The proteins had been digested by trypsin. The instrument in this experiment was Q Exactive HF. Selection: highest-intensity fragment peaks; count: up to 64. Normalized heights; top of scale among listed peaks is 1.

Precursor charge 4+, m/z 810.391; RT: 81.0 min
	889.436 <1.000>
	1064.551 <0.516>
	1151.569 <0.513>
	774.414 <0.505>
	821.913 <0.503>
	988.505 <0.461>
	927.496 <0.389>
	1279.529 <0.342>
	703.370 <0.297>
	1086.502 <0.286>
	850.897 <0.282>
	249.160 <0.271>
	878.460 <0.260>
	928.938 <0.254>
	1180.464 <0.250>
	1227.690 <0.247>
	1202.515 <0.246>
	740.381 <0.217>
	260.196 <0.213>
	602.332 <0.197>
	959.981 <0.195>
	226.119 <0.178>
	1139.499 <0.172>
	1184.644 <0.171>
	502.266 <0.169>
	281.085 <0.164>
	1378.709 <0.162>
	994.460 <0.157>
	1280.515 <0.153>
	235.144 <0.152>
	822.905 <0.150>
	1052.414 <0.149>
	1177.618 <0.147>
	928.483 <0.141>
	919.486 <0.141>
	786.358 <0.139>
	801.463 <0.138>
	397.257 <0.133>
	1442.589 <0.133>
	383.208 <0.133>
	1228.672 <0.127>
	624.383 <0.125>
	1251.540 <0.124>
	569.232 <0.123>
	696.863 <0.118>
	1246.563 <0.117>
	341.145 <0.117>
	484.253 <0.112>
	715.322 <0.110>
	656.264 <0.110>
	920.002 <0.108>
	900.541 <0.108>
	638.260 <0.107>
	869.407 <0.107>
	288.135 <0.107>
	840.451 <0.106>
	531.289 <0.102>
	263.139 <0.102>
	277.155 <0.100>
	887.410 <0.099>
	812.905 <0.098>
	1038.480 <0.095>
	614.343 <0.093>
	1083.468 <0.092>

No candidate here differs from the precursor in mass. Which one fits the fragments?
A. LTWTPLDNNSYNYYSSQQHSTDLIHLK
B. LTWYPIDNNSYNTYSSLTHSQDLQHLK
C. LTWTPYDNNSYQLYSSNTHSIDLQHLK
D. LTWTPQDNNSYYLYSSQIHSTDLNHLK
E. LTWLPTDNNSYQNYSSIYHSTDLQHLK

Final answer: D, LTWTPQDNNSYYLYSSQIHSTDLNHLK.

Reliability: 99%
Marked peaks:
  260.196 y2+
  341.145 int(PQD)
  383.208 b3-H2O+
  397.257 y3+
  484.253 b4-H2O+
  502.266 b4+
  569.232 int(PQDNN)
  624.383 y5+
  656.264 int(PQDNNS)
  696.863 y12++
  740.381 y13++
  812.905 y14-H2O++
  821.913 y14++
  840.451 y7+
  878.460 y15++
  927.496 y8+
  959.981 y16++
  1064.551 y9+
  1139.499 b10-H2O+
  1177.618 y10+
Likely also present: KQEEEAATEADPTEVELLADIK (3+), giving b6+ 715.322, b7+ 786.358, b8+ 887.410, y8+ 900.541, b11+ 1202.515, y11+ 1227.690